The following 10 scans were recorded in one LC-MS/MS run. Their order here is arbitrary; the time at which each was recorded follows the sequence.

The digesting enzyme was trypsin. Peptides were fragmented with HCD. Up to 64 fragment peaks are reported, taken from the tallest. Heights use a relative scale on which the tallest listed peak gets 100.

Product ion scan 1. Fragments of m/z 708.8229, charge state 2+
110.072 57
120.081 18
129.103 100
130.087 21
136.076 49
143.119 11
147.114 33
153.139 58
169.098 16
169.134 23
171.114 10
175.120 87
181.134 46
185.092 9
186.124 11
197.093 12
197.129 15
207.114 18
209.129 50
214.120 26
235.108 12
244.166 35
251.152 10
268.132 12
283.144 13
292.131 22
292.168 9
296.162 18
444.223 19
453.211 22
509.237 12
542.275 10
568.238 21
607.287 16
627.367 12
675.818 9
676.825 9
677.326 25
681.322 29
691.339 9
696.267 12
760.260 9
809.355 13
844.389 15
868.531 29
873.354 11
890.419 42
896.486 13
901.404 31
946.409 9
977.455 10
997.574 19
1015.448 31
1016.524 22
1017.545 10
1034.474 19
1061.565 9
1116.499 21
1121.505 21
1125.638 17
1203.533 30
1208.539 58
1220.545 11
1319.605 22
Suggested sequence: VNSTNGYIDYDR, probability 99%
Interpreted peaks:
110.072 57 unknown
120.081 18 unknown
129.103 100 unknown
130.087 21 unknown
136.076 49 immonium Y
143.119 11 unknown
147.114 33 unknown
153.139 58 unknown
169.098 16 unknown
169.134 23 unknown
171.114 10 unknown
175.120 87 y1
181.134 46 unknown
185.092 9 unknown
186.124 11 a2
197.093 12 b2-NH3
197.129 15 unknown
207.114 18 unknown
209.129 50 unknown
214.120 26 b2
235.108 12 unknown
244.166 35 unknown
251.152 10 unknown
268.132 12 unknown
283.144 13 b3-H2O
292.131 22 unknown
292.168 9 unknown
296.162 18 unknown
444.223 19 unknown
453.211 22 y3
509.237 12 unknown
542.275 10 unknown
568.238 21 y4
607.287 16 unknown
627.367 12 unknown
675.818 9 unknown
676.825 9 unknown
677.326 25 unknown
681.322 29 y5
691.339 9 unknown
696.267 12 unknown
760.260 9 unknown
809.355 13 unknown
844.389 15 y6
868.531 29 unknown
873.354 11 unknown
890.419 42 unknown
896.486 13 unknown
901.404 31 y7
946.409 9 unknown
977.455 10 unknown
997.574 19 unknown
1015.448 31 y8
1016.524 22 unknown
1017.545 10 unknown
1034.474 19 unknown
1061.565 9 unknown
1116.499 21 y9
1121.505 21 unknown
1125.638 17 unknown
1203.533 30 y10
1208.539 58 unknown
1220.545 11 unknown
1319.605 22 unknown
tR = 27.3 min

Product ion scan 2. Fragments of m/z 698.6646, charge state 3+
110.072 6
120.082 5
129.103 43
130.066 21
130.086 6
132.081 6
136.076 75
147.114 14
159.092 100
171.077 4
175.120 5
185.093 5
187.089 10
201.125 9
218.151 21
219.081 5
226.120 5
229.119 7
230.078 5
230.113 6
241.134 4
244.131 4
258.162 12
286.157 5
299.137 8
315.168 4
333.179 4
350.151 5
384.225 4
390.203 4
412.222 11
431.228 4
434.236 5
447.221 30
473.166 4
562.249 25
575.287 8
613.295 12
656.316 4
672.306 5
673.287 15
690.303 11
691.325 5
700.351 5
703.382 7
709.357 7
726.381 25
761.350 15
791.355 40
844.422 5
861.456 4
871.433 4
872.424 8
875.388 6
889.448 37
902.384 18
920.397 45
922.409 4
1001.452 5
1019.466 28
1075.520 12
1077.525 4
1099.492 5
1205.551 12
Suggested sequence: ADKPSNLYWVETQDGGDAK, probability 99%
Interpreted peaks:
110.072 6 unknown
120.082 5 unknown
129.103 43 y1-H2O
130.066 21 unknown
130.086 6 y1-NH3
132.081 6 unknown
136.076 75 immonium Y
147.114 14 y1
159.092 100 immonium W
171.077 4 unknown
175.120 5 unknown
185.093 5 internal-PS
187.089 10 y4-NH3 2+
201.125 9 y2-NH3
218.151 21 y2
219.081 5 unknown
226.120 5 unknown
229.119 7 internal-VE
230.078 5 internal-DGG
230.113 6 internal-TQ
241.134 4 unknown
244.131 4 internal-DK
258.162 12 internal-WV-CO
286.157 5 internal-WV
299.137 8 internal-PSN
315.168 4 b3
333.179 4 y3
350.151 5 internal-YW
384.225 4 a4
390.203 4 y4
412.222 11 b4
431.228 4 unknown
434.236 5 unknown
447.221 30 y5
473.166 4 unknown
562.249 25 y6
575.287 8 internal-PSNLY
613.295 12 b6
656.316 4 unknown
672.306 5 y7-H2O
673.287 15 y7-NH3
690.303 11 y7
691.325 5 unknown
700.351 5 unknown
703.382 7 unknown
709.357 7 b7-NH3
726.381 25 b7
761.350 15 unknown
791.355 40 y8
844.422 5 unknown
861.456 4 a8
871.433 4 b8-H2O
872.424 8 b8-NH3
875.388 6 unknown
889.448 37 b8
902.384 18 y9-H2O
920.397 45 y9
922.409 4 unknown
1001.452 5 y10-H2O
1019.466 28 y10
1075.520 12 b9
1077.525 4 unknown
1099.492 5 unknown
1205.551 12 y11
tR = 34.8 min

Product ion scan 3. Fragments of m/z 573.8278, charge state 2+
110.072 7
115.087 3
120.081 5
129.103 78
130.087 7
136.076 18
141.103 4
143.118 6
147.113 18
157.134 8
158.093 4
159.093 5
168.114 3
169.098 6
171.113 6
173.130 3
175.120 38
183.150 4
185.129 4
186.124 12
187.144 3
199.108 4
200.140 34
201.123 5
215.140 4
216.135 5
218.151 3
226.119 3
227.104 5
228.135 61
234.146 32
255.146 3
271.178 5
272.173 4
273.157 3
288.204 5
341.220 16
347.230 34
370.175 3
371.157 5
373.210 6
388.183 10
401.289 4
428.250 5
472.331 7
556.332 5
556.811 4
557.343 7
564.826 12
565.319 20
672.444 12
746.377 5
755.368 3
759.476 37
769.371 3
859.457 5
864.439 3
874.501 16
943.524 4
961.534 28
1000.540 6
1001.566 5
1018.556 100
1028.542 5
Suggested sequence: KGSDSVTALLR, probability 99%
Interpreted peaks:
110.072 7 unknown
115.087 3 unknown
120.081 5 unknown
129.103 78 unknown
130.087 7 unknown
136.076 18 unknown
141.103 4 unknown
143.118 6 unknown
147.113 18 unknown
157.134 8 internal-AL-CO
158.093 4 y1-NH3
159.093 5 unknown
168.114 3 b2-H2O
169.098 6 b2-NH3
171.113 6 unknown
173.130 3 internal-VT-CO
175.120 38 y1
183.150 4 unknown
185.129 4 internal-AL
186.124 12 b2
187.144 3 unknown
199.108 4 unknown
200.140 34 unknown
201.123 5 internal-VT
215.140 4 unknown
216.135 5 unknown
218.151 3 unknown
226.119 3 unknown
227.104 5 unknown
228.135 61 unknown
234.146 32 unknown
255.146 3 b3-H2O
271.178 5 y2-NH3
272.173 4 unknown
273.157 3 b3
288.204 5 y2
341.220 16 unknown
347.230 34 unknown
370.175 3 b4-H2O
371.157 5 b4-NH3
373.210 6 unknown
388.183 10 b4
401.289 4 y3
428.250 5 unknown
472.331 7 y4
556.332 5 unknown
556.811 4 unknown
557.343 7 unknown
564.826 12 p-H2O 2+
565.319 20 p-NH3 2+
672.444 12 y6
746.377 5 b8
755.368 3 unknown
759.476 37 y7
769.371 3 unknown
859.457 5 b9
864.439 3 unknown
874.501 16 y8
943.524 4 y9-H2O
961.534 28 y9
1000.540 6 y10-H2O
1001.566 5 unknown
1018.556 100 y10
1028.542 5 unknown
tR = 26.5 min

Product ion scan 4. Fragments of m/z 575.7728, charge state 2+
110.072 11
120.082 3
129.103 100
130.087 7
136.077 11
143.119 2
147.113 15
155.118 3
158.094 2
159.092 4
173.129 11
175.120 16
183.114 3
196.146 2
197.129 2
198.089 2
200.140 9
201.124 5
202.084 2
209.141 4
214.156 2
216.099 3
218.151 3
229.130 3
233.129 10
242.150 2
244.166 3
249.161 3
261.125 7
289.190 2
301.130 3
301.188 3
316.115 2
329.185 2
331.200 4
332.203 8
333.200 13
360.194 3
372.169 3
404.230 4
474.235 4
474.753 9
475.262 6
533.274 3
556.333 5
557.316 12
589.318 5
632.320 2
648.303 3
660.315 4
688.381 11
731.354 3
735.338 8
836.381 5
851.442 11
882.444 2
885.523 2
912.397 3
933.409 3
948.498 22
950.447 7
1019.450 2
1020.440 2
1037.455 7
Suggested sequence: LSNTSDEAWK, probability 99%
Interpreted peaks:
110.072 11 unknown
120.082 3 unknown
129.103 100 y1-H2O
130.087 7 y1-NH3
136.077 11 unknown
143.119 2 unknown
147.113 15 y1
155.118 3 unknown
158.094 2 unknown
159.092 4 immonium W
173.129 11 a2
175.120 16 unknown
183.114 3 b2-H2O
196.146 2 unknown
197.129 2 unknown
198.089 2 unknown
200.140 9 unknown
201.124 5 b2
202.084 2 unknown
209.141 4 unknown
214.156 2 unknown
216.099 3 unknown
218.151 3 unknown
229.130 3 unknown
233.129 10 unknown
242.150 2 unknown
244.166 3 unknown
249.161 3 unknown
261.125 7 unknown
289.190 2 unknown
301.130 3 unknown
301.188 3 unknown
316.115 2 unknown
329.185 2 unknown
331.200 4 unknown
332.203 8 unknown
333.200 13 unknown
360.194 3 unknown
372.169 3 unknown
404.230 4 y3
474.235 4 unknown
474.753 9 unknown
475.262 6 unknown
533.274 3 y4
556.333 5 unknown
557.316 12 unknown
589.318 5 unknown
632.320 2 unknown
648.303 3 y5
660.315 4 unknown
688.381 11 unknown
731.354 3 unknown
735.338 8 y6
836.381 5 y7
851.442 11 unknown
882.444 2 unknown
885.523 2 unknown
912.397 3 unknown
933.409 3 unknown
948.498 22 unknown
950.447 7 unknown
1019.450 2 y9-H2O
1020.440 2 unknown
1037.455 7 y9
tR = 19.1 min

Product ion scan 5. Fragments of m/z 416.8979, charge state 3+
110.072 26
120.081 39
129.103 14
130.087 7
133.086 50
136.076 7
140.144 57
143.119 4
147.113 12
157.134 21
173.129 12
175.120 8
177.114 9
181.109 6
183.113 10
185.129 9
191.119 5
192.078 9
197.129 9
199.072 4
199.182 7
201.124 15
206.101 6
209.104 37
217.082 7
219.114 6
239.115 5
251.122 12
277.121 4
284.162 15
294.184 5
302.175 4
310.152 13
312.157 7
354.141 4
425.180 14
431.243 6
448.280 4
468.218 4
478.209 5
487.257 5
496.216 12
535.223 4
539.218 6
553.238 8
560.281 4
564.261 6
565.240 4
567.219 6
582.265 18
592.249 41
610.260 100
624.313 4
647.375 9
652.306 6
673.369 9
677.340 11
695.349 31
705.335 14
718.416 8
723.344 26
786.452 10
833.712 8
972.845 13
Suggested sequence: MFAILLEHFK, probability 99%
Interpreted peaks:
110.072 26 immonium H
120.081 39 immonium F
129.103 14 y1-H2O
130.087 7 y1-NH3
133.086 50 unknown
136.076 7 unknown
140.144 57 unknown
143.119 4 unknown
147.113 12 y1
157.134 21 unknown
173.129 12 unknown
175.120 8 unknown
177.114 9 unknown
181.109 6 unknown
183.113 10 unknown
185.129 9 unknown
191.119 5 unknown
192.078 9 unknown
197.129 9 unknown
199.072 4 unknown
199.182 7 unknown
201.124 15 unknown
206.101 6 unknown
209.104 37 unknown
217.082 7 unknown
219.114 6 unknown
239.115 5 unknown
251.122 12 a2
277.121 4 unknown
284.162 15 unknown
294.184 5 y2
302.175 4 unknown
310.152 13 unknown
312.157 7 unknown
354.141 4 unknown
425.180 14 unknown
431.243 6 y3
448.280 4 unknown
468.218 4 unknown
478.209 5 unknown
487.257 5 unknown
496.216 12 unknown
535.223 4 unknown
539.218 6 unknown
553.238 8 unknown
560.281 4 y4
564.261 6 unknown
565.240 4 unknown
567.219 6 unknown
582.265 18 unknown
592.249 41 unknown
610.260 100 unknown
624.313 4 unknown
647.375 9 unknown
652.306 6 unknown
673.369 9 y5
677.340 11 unknown
695.349 31 unknown
705.335 14 unknown
718.416 8 unknown
723.344 26 unknown
786.452 10 y6
833.712 8 unknown
972.845 13 unknown
tR = 54.9 min

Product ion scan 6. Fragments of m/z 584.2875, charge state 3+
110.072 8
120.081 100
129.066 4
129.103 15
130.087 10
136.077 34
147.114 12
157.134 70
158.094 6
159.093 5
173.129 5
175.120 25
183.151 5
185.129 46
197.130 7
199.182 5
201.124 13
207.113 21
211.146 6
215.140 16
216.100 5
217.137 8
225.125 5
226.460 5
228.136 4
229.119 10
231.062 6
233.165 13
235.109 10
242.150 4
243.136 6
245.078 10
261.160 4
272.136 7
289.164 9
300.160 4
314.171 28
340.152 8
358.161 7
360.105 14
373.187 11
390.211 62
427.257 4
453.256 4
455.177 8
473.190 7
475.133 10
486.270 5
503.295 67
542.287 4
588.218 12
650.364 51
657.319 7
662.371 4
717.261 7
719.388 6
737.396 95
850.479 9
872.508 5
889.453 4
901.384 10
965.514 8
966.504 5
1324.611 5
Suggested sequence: AIELDDEDISFITNR, probability 99%
Interpreted peaks:
110.072 8 unknown
120.081 100 immonium F
129.066 4 unknown
129.103 15 unknown
130.087 10 unknown
136.077 34 unknown
147.114 12 unknown
157.134 70 a2
158.094 6 y1-NH3
159.093 5 unknown
173.129 5 internal-IS-CO
175.120 25 y1
183.151 5 unknown
185.129 46 b2
197.130 7 internal-IT-H2O
199.182 5 unknown
201.124 13 internal-IS
207.113 21 internal-SF-CO
211.146 6 unknown
215.140 16 internal-IT
216.100 5 internal-TN
217.137 8 unknown
225.125 5 internal-IE-H2O
226.460 5 unknown
228.136 4 unknown
229.119 10 internal-LD
231.062 6 internal-DD
233.165 13 internal-FI-CO
235.109 10 internal-SF
242.150 4 unknown
243.136 6 internal-IE
245.078 10 internal-DE
261.160 4 internal-FI
272.136 7 y2-NH3
289.164 9 y2
300.160 4 unknown
314.171 28 b3
340.152 8 internal-ELD-H2O
358.161 7 internal-ELD
360.105 14 internal-DDE
373.187 11 y3-NH3
390.211 62 y3
427.257 4 b4
453.256 4 unknown
455.177 8 unknown
473.190 7 internal-ELDD
475.133 10 internal-DDED
486.270 5 y4-NH3
503.295 67 y4
542.287 4 b5
588.218 12 unknown
650.364 51 y5
657.319 7 b6
662.371 4 unknown
717.261 7 unknown
719.388 6 y6-H2O
737.396 95 y6
850.479 9 y7
872.508 5 unknown
889.453 4 unknown
901.384 10 b8
965.514 8 y8
966.504 5 unknown
1324.611 5 y11
tR = 64.1 min

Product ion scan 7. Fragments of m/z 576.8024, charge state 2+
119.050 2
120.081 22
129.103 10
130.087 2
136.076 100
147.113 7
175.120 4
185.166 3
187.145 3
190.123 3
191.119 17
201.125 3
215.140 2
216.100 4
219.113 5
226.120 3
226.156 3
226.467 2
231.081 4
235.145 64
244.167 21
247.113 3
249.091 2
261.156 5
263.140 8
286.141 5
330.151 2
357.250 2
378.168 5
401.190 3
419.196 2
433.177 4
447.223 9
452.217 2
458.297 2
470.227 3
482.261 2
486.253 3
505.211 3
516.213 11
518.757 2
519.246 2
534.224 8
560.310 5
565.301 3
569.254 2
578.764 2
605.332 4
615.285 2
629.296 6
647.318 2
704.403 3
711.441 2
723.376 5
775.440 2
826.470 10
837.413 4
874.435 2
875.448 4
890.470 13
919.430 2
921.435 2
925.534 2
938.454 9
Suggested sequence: YVDAVM(+15.99)TIPK, probability 99%
Interpreted peaks:
119.050 2 unknown
120.081 22 unknown
129.103 10 y1-H2O
130.087 2 y1-NH3
136.076 100 immonium Y
147.113 7 y1
175.120 4 unknown
185.166 3 unknown
187.145 3 internal-TI-CO
190.123 3 unknown
191.119 17 unknown
201.125 3 unknown
215.140 2 internal-TI
216.100 4 unknown
219.113 5 unknown
226.120 3 unknown
226.156 3 y2-H2O
226.467 2 unknown
231.081 4 internal-M(+15.99)T-H2O
235.145 64 a2
244.167 21 y2
247.113 3 internal-VM(+15.99)
249.091 2 internal-M(+15.99)T
261.156 5 unknown
263.140 8 b2
286.141 5 internal-VDA
330.151 2 unknown
357.250 2 y3
378.168 5 b3
401.190 3 unknown
419.196 2 internal-AVM(+15.99)T
433.177 4 internal-DAVM(+15.99)
447.223 9 unknown
452.217 2 unknown
458.297 2 y4
470.227 3 unknown
482.261 2 unknown
486.253 3 unknown
505.211 3 unknown
516.213 11 unknown
518.757 2 unknown
519.246 2 unknown
534.224 8 unknown
560.310 5 unknown
565.301 3 unknown
569.254 2 unknown
578.764 2 unknown
605.332 4 y5
615.285 2 unknown
629.296 6 unknown
647.318 2 unknown
704.403 3 y6
711.441 2 y7-CH4SO
723.376 5 unknown
775.440 2 y7
826.470 10 y8-CH4SO
837.413 4 unknown
874.435 2 unknown
875.448 4 unknown
890.470 13 y8
919.430 2 unknown
921.435 2 unknown
925.534 2 y9-CH4SO
938.454 9 unknown
tR = 30.4 min

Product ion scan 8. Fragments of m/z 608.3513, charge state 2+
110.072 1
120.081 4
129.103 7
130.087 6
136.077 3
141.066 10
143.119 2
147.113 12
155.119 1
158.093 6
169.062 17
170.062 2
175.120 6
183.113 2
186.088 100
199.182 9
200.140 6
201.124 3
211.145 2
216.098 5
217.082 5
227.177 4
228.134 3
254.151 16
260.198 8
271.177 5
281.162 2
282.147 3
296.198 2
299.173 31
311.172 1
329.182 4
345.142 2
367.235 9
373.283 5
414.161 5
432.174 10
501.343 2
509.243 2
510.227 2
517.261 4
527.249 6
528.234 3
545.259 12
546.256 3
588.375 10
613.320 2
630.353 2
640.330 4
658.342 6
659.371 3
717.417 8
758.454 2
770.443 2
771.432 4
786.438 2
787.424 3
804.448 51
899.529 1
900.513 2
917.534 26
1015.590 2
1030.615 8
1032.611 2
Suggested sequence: ANLLSESQIIK, probability 99%
Interpreted peaks:
110.072 1 unknown
120.081 4 unknown
129.103 7 y1-H2O
130.087 6 y1-NH3
136.077 3 unknown
141.066 10 unknown
143.119 2 unknown
147.113 12 y1
155.119 1 unknown
158.093 6 a2
169.062 17 b2-NH3
170.062 2 unknown
175.120 6 unknown
183.113 2 internal-LS-H2O
186.088 100 b2
199.182 9 internal-LL-CO
200.140 6 internal-NL-CO
201.124 3 internal-LS
211.145 2 unknown
216.098 5 internal-SQ
217.082 5 internal-SE
227.177 4 internal-LL
228.134 3 internal-NL
254.151 16 unknown
260.198 8 y2
271.177 5 a3
281.162 2 b3-H2O
282.147 3 b3-NH3
296.198 2 unknown
299.173 31 b3
311.172 1 internal-SQI-H2O
329.182 4 internal-SQI
345.142 2 internal-ESQ
367.235 9 unknown
373.283 5 y3
414.161 5 unknown
432.174 10 internal-SESQ
501.343 2 y4
509.243 2 unknown
510.227 2 unknown
517.261 4 unknown
527.249 6 unknown
528.234 3 unknown
545.259 12 unknown
546.256 3 unknown
588.375 10 y5
613.320 2 unknown
630.353 2 unknown
640.330 4 unknown
658.342 6 unknown
659.371 3 unknown
717.417 8 y6
758.454 2 unknown
770.443 2 unknown
771.432 4 unknown
786.438 2 y7-H2O
787.424 3 y7-NH3
804.448 51 y7
899.529 1 y8-H2O
900.513 2 y8-NH3
917.534 26 y8
1015.590 2 unknown
1030.615 8 y9
1032.611 2 unknown
tR = 41.8 min

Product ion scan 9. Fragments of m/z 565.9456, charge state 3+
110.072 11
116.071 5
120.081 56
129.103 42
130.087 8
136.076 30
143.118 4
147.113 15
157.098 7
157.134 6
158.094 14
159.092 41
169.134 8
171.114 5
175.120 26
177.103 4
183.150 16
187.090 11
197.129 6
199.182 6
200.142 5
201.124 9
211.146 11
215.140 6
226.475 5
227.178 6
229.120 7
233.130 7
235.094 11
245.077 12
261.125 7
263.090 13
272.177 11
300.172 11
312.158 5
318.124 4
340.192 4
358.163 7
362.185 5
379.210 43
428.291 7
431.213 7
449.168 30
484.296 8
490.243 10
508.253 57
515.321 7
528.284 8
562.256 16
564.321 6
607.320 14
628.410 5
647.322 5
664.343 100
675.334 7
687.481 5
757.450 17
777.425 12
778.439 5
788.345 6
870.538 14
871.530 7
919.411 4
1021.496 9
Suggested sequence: MMWLIDELGVEGFR, probability 99%
Interpreted peaks:
110.072 11 unknown
116.071 5 unknown
120.081 56 immonium F
129.103 42 internal-GV-CO
130.087 8 unknown
136.076 30 unknown
143.118 4 internal-LG-CO
147.113 15 unknown
157.098 7 internal-GV
157.134 6 unknown
158.094 14 y1-NH3
159.092 41 immonium W
169.134 8 unknown
171.114 5 internal-LG
175.120 26 y1
177.103 4 unknown
183.150 16 unknown
187.090 11 unknown
197.129 6 unknown
199.182 6 internal-LI-CO
200.142 5 unknown
201.124 9 internal-ID-CO
211.146 11 unknown
215.140 6 unknown
226.475 5 unknown
227.178 6 internal-LI
229.120 7 internal-ID
233.130 7 unknown
235.094 11 a2
245.077 12 b2-H2O
261.125 7 unknown
263.090 13 b2
272.177 11 internal-WL-CO
300.172 11 internal-WL
312.158 5 unknown
318.124 4 unknown
340.192 4 unknown
358.163 7 internal-IDE
362.185 5 y3-NH3
379.210 43 y3
428.291 7 unknown
431.213 7 internal-MWL
449.168 30 b3
484.296 8 unknown
490.243 10 y4-H2O
508.253 57 y4
515.321 7 unknown
528.284 8 internal-WLID
562.256 16 b4
564.321 6 unknown
607.320 14 y5
628.410 5 unknown
647.322 5 y6-NH3
664.343 100 y6
675.334 7 b5
687.481 5 unknown
757.450 17 unknown
777.425 12 y7
778.439 5 unknown
788.345 6 unknown
870.538 14 unknown
871.530 7 unknown
919.411 4 b7
1021.496 9 y9
tR = 83.6 min

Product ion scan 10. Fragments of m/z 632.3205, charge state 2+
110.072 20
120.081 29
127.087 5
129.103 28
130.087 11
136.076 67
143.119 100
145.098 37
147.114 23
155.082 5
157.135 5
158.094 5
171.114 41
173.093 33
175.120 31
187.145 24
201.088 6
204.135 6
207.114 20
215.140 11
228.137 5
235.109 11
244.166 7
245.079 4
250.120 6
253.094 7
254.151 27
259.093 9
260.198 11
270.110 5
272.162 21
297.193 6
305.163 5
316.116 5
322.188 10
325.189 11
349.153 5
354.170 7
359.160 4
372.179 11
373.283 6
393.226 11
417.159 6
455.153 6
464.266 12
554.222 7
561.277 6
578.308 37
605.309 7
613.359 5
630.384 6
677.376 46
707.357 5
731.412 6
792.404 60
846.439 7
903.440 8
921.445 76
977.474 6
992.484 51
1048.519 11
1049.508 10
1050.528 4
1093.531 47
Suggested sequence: GITAEDVNAAFR, probability 99%
Interpreted peaks:
110.072 20 unknown
120.081 29 immonium F
127.087 5 unknown
129.103 28 unknown
130.087 11 unknown
136.076 67 unknown
143.119 100 a2
145.098 37 internal-TA-CO
147.114 23 unknown
155.082 5 internal-TA-H2O
157.135 5 unknown
158.094 5 y1-NH3
171.114 41 b2
173.093 33 internal-TA
175.120 31 y1
187.145 24 internal-IT-CO
201.088 6 internal-AE
204.135 6 unknown
207.114 20 unknown
215.140 11 internal-IT
228.137 5 unknown
235.109 11 unknown
244.166 7 a3
245.079 4 internal-ED
250.120 6 unknown
253.094 7 unknown
254.151 27 b3-H2O
259.093 9 unknown
260.198 11 unknown
270.110 5 unknown
272.162 21 b3
297.193 6 unknown
305.163 5 y2-NH3
316.116 5 internal-AED
322.188 10 y2
325.189 11 b4-H2O
349.153 5 unknown
354.170 7 unknown
359.160 4 unknown
372.179 11 unknown
373.283 6 unknown
393.226 11 y3
417.159 6 unknown
455.153 6 unknown
464.266 12 y4
554.222 7 unknown
561.277 6 y5-NH3
578.308 37 y5
605.309 7 unknown
613.359 5 unknown
630.384 6 unknown
677.376 46 y6
707.357 5 unknown
731.412 6 unknown
792.404 60 y7
846.439 7 unknown
903.440 8 y8-H2O
921.445 76 y8
977.474 6 unknown
992.484 51 y9
1048.519 11 unknown
1049.508 10 unknown
1050.528 4 unknown
1093.531 47 y10
tR = 39.9 min